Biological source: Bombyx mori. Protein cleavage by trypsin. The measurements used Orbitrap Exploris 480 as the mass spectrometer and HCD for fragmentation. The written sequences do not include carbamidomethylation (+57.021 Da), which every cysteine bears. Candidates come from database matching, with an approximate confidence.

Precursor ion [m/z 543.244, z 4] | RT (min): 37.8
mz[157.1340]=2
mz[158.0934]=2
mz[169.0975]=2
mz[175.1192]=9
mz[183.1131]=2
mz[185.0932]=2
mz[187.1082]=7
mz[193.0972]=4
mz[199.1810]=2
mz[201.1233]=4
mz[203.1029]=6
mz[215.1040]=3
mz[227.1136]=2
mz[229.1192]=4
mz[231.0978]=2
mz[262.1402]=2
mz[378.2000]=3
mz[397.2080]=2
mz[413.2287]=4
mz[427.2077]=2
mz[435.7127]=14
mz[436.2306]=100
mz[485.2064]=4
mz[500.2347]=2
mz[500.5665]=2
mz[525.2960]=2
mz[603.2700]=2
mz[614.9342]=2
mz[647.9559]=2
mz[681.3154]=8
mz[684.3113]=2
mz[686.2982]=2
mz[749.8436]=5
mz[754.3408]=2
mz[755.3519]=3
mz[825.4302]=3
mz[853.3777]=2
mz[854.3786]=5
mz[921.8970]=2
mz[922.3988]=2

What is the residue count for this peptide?
Peptide length = 19 residues.

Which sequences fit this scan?
IDVDNDHGVYGDDRADTHR
Match confidence: near certain

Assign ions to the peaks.
435.7127,y7^2
175.1192,y1
681.3154,y12^2
749.8436,y13^2
413.2287,y3
201.1233,a2
229.1192,b2
378.2000,y6^2
603.2700,y10^2
922.3988,y16^2 M+1
500.5665,y13^3 M+1
614.9342,y16^3
647.9559,y17^3
500.2347,y13^3
921.8970,y16^2
427.2077,y7-NH3^2
158.0934,y1-NH3
686.2982,y18^3

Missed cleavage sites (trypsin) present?
1 (after R14).